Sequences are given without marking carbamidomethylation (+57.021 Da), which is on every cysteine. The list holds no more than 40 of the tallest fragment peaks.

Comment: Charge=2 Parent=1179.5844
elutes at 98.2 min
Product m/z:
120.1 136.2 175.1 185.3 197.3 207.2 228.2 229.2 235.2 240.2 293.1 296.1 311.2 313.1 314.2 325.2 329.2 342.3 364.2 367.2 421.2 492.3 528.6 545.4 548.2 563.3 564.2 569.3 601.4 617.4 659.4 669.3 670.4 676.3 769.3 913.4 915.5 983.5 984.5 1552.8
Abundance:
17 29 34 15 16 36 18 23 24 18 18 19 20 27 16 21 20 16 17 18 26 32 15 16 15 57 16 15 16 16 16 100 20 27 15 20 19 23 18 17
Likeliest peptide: AYEQAIMPVQMISQVPYFSR
Estimated confidence: good, 90%
Not ruled out: nothing close
Modifications: none; Chemical formula: C107H164N26O30S2; Monoisotopic mass: 2357.1548 Da; Precursor mass error: -0.2 ppm; Bonds covered: 8 of 19; Precursor neutral mass: 2357.154 Da
Ions assigned: y1 (175.1), y5 (669.3), y8 (983.5), b2 (235.2), b3 (364.2), b4 (492.3), b5 (563.3), b6 (676.3), b5-H2O (545.4), b6-NH3 (659.4), a2 (207.2), immonium F (120.1), immonium Y (136.2), b5 isotope (564.2), y5 isotope (670.4), y8 isotope (984.5)

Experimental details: The origin of the sample is Salmonella phage SPN3US. Experimental condition: material: cells; medium: M9CA medium with glucose. Enzyme used for proteolysis: trypsin. Data were collected on Orbitrap Fusion Lumos. Fragments were measured at unit resolution, so match them within 0.5 m/z.